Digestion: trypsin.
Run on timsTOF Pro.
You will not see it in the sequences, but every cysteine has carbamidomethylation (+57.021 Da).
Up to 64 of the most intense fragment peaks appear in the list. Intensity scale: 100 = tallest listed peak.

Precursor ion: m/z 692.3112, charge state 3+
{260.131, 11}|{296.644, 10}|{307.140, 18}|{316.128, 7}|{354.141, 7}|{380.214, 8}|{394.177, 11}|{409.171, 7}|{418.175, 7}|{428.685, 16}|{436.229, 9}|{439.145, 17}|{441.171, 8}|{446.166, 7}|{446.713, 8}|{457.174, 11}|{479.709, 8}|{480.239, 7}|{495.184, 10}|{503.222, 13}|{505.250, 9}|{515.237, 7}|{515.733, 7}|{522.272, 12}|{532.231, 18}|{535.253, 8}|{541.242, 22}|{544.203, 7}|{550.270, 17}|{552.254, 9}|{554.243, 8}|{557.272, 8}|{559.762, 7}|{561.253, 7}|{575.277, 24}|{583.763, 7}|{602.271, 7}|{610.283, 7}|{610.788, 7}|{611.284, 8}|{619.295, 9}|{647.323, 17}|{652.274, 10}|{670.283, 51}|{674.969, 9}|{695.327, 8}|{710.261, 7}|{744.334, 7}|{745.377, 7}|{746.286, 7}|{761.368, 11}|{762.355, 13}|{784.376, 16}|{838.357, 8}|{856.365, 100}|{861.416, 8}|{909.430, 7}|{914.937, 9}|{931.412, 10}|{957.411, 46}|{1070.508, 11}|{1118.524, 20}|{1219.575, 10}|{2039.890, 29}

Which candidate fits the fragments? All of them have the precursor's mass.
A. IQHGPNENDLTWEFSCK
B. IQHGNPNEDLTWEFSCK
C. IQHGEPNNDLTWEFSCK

The answer is B.

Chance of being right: 0.99
Explained peaks:
  307.140 y2
  394.177 y3
  541.242 y4
  670.283 y5
  856.365 y6
  428.685 y6(2+)
  957.411 y7
  1070.508 y8
  436.229 b4
  550.270 b5
  647.323 b6
  761.368 b7
  503.222 b9(2+)
  1118.524 b10
  559.762 b10(2+)
  1219.575 b11
  610.283 b11(2+)
  652.274 y5-H2O
  838.357 y6-H2O
  744.334 b7-NH3
  316.128 internal WE
  610.788 b11(2+) isotope
  611.284 b11(2+) 2nd isotope